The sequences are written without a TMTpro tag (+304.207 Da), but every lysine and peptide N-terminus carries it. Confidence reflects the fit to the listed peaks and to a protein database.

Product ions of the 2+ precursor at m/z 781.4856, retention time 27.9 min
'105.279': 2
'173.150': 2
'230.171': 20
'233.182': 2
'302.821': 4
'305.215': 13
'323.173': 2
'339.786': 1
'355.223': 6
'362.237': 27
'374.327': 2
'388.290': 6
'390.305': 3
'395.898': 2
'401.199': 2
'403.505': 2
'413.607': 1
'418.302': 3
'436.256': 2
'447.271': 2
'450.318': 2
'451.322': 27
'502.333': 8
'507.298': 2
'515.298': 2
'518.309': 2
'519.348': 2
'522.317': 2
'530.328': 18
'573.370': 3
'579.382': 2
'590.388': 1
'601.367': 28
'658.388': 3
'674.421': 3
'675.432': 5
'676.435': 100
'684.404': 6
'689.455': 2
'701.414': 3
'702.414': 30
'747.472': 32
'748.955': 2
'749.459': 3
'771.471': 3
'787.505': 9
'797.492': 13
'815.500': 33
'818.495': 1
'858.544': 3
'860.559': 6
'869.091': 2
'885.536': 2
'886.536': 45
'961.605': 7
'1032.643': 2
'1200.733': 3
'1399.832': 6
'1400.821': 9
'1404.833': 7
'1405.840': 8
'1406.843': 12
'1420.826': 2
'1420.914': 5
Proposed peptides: {"GPAATLAPQK": "99%"}
Formula: C58[13C]14H122N14[15N]4O19; Calculated mass: 1560.9485 Da; Mass error: +5.2 ppm; Cleavages seen: 8 of 9; From protein: Tryptophan--tRNA ligase, mitochondrial (Wars2, Q9CYK1); Protein positions: 22-31; Precursor neutral mass: 1560.957 Da
Identified fragments: 676.435 (y3) | 886.536 (b7) | 815.500 (b6) | 747.472 (y4) | 702.414 (b5) | 601.367 (b4) | 451.322 (y1) | 362.237 (b1) | 530.328 (b3) | 797.492 (b6-18) | 305.215 (tag ion) | 787.505 (a6) | 502.333 (a3) | 961.605 (y6) | 684.404 (b5-18) | 860.559 (y5) | 1200.733 (y9) | 858.544 (a7) | 674.421 (a5) | 573.370 (a4) | 1032.643 (y7) | 579.382 (y2)

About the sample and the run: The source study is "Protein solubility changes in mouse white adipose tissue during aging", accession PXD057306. The sample under study is from Mus musculus. Experimental condition: run type: fraction series; material: white adipose tissue; fraction: basic pH reverse phase fraction 34. Enzyme: trypsin. The instrument in this experiment was Q Exactive HF; ions were fragmented by HCD.